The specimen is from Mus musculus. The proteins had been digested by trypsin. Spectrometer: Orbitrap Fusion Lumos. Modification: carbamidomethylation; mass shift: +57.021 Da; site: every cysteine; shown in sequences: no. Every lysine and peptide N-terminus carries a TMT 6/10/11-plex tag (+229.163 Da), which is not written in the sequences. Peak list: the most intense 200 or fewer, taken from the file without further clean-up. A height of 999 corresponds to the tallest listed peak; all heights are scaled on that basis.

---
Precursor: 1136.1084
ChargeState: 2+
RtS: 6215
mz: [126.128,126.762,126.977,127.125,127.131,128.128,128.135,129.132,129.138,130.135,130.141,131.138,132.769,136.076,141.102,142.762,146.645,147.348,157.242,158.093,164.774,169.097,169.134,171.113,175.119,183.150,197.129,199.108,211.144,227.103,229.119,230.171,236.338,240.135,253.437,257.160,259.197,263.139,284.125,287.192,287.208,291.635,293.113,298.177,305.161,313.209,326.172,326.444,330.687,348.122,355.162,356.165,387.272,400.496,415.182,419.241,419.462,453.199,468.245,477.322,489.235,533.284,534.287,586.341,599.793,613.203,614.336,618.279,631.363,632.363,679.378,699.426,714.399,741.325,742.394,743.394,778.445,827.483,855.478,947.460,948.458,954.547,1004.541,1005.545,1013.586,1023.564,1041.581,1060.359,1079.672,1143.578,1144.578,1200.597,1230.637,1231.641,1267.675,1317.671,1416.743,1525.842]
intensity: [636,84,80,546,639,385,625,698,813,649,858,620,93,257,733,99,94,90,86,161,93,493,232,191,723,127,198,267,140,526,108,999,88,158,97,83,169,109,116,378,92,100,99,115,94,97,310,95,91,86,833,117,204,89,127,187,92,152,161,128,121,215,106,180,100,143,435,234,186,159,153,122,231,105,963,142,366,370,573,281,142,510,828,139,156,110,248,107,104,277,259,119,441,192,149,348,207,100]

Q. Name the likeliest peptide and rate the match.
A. {"GPTEQLVSPEPEVYEIVR": "firm, 99%"}

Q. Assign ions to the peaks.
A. 126.128 (tag reporter), 127.125 (tag reporter), 127.131 (tag reporter), 128.128 (tag reporter), 128.135 (tag reporter), 129.132 (tag reporter), 129.138 (tag reporter), 130.135 (tag reporter), 130.141 (tag reporter), 131.138 (tag reporter), 136.076 (immonium Y), 158.093 (y1-NH3), 175.119 (y1), 230.171 (whole tag), 257.160 (y2-NH3), 259.197 (a1), 287.192 (b1), 326.172 (int PEV), 387.272 (y3), 453.199 (int PEPE), 489.235 (int PEVY), 586.341 (a4), 614.336 (b4), 618.279 (int PEVYE), 679.378 (y5), 714.399 (a5), 742.394 (b5), 743.394 (b5 iso1), 778.445 (y6), 827.483 (a6), 855.478 (b6), 954.547 (b7), 1004.541 (y8), 1005.545 (y8 iso1), 1013.586 (a8), 1023.564 (b8-H2O), 1041.581 (b8), 1230.637 (y10), 1231.641 (y10 iso1), 1267.675 (b10), 1317.671 (y11), 1416.743 (y12)

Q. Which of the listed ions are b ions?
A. b1, b4, b5, b6, b7, b8 and b10.

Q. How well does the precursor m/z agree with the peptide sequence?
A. We calculate m/z 1136.1071, so the error is +1.1 ppm.

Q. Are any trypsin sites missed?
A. No, none.

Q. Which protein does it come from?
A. Protein phosphatase 1B (Ppm1b, P36993), residues 214 to 231.